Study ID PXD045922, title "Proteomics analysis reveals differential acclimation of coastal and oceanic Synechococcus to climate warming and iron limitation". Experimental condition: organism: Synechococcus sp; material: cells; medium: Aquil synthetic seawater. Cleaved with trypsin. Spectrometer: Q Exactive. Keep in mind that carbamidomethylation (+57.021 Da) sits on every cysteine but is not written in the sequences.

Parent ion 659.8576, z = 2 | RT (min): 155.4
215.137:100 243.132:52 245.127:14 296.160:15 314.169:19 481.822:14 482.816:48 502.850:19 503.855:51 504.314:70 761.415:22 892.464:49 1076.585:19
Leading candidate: ELALMEQPFIK
Match probability: 0.99
Mods: none | Formula: C61H99N13O17S | Mass error: +0.3 ppm | Share of listed intensity explained: 63%
Fragment assignments: 215.137 a2 | 243.132 b2 | 245.127 internal PF | 296.160 b3-H2O | 314.169 b3 | 504.314 y4 | 761.415 y6 | 1076.585 y9